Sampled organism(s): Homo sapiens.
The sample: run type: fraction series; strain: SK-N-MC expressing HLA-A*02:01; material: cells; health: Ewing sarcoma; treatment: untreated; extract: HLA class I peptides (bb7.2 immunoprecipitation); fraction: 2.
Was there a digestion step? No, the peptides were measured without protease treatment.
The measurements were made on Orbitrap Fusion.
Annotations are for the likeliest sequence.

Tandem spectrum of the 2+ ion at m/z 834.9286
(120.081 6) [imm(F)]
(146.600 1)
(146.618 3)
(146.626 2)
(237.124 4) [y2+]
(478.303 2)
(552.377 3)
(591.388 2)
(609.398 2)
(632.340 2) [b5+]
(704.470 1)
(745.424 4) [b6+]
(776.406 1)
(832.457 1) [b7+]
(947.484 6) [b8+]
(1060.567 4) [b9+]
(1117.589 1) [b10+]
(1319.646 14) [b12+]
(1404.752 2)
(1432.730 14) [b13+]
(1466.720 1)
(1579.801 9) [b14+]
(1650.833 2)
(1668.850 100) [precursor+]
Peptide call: KQFDLLSDLGSDIFA [0.99]
Chemical formula: C76H117N17O25 | Theoretical neutral mass: 1667.8407 Da | Mass error: +1.2 ppm | Backbone bonds with an ion: 9 of 14 | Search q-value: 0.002 | Organism: Homo sapiens